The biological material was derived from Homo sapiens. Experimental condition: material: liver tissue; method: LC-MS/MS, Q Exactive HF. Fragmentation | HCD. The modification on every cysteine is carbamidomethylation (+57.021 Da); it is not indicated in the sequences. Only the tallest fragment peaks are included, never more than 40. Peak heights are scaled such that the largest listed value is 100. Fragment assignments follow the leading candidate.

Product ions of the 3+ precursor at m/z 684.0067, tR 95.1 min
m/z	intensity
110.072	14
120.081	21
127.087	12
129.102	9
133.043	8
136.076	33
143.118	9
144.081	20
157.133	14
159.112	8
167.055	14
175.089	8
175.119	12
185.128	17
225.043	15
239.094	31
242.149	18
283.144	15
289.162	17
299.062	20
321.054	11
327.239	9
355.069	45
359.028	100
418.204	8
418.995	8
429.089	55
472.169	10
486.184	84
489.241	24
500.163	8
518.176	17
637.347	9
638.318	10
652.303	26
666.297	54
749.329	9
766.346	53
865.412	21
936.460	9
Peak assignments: y1 +R at 175.12; y2 +N at 289.16; y3 +E at 418.20; y4 +A at 489.24; y5 +Y at 652.30; y6 +N at 766.35; y7 +V at 865.41; y8 +A at 936.46; b2 +AL at 185.13; b3 +G at 242.15; a2 at 157.13; C(cam) immonium at 133.04; Y immonium at 136.08
Putative IDs:
1) ALGIAQTALDCAVNYAENR (prob. 99%)
Modifications: only the fixed ones
Chemical formula: C86H140N26O30S
Intensity explained: 29%
Bond coverage: 10 of 18
Protein: Short-chain specific acyl-CoA dehydrogenase, mitochondrial (ACADS, P16219)
Order not fixed by the main ion series: A1-L2, I4-C11